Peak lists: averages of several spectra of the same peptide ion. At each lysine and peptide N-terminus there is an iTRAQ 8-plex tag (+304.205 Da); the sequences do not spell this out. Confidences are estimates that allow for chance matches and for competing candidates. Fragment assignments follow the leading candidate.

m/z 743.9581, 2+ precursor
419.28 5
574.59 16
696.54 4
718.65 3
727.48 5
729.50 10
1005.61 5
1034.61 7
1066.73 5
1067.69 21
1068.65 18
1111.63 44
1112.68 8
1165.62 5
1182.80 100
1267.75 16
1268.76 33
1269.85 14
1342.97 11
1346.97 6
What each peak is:
729.50 → y3 +DYK
1111.63 → y7
574.59 → a3
1112.68 → y7 iso1
Candidate peptides:
  ALIVGDYK - 90%
Modified residues: only the fixed ones
Monoisotopic mass: 1485.9016 Da
Explained intensity: 23%
Source protein: Protein transport protein SEC31 homolog B (SEC31B, Q8L611)
Organism: Arabidopsis thaliana
Stretches of unproven order: L2-G5, D6-K8

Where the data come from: Sample: Arabidopsis thaliana. Method used for fragmentation: CID. Expect fragment mass errors of up to 0.5 m/z.